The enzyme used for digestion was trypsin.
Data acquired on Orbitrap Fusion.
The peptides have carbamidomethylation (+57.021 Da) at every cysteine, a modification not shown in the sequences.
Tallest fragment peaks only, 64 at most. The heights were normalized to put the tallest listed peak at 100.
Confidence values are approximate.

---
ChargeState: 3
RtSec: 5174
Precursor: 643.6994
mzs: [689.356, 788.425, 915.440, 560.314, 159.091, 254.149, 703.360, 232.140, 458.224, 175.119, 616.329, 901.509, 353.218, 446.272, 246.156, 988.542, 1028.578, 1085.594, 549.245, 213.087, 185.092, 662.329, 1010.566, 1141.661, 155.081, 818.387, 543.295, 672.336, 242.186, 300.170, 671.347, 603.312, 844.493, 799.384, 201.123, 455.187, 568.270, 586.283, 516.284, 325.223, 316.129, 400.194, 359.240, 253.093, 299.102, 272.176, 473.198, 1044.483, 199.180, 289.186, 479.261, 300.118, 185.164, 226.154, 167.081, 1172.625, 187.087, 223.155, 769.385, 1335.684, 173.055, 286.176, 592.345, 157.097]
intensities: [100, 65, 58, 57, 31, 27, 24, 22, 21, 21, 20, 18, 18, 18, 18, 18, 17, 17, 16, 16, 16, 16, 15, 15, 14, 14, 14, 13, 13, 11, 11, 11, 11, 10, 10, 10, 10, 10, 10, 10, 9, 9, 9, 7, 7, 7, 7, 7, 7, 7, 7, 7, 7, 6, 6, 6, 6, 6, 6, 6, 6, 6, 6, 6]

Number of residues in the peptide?
Its length is 18 residues.

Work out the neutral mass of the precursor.
The m/z less the proton mass (1.00728), all multiplied by 3, is 1928.076 Da.

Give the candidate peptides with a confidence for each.
IKPGVVYSPSLVENSIAR, 99%

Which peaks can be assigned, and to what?
175.119 is y1; 246.156 is y2; 359.240 is y3; 446.272 is y4; 560.314 is y5; 689.356 is y6; 788.425 is y7; 901.509 is y8; 988.542 is y9; 1085.594 is y10; 543.295 is y10²⁺; 1172.625 is y11; 1335.684 is y12; 242.186 is b2; 844.493 is b8; 1028.578 is b10; 1141.661 is b11; 671.347 is y6-H2O; 672.336 is y6-NH3; 289.186 is b6-NH3²⁺; 1010.566 is b10-H2O; 155.081 is internal PG; 157.097 is internal GV; 167.081 is internal SP-H2O; 185.092 is internal SP; 201.123 is internal SL; 226.154 is internal KP; 254.149 is internal PGV; 353.218 is internal PGVV; 516.284 is internal PGVVY; 603.312 is internal PGVVYS
Likely interfering peptide: GDQTAIIWEPDSPTEAAK, charge 3, m/z 643.65; its peaks: 173.055 is b2; 473.198 is b5; 586.283 is b6; 616.329 is y6; 703.360 is y7; 818.387 is y8; 915.440 is y9; 1044.483 is y10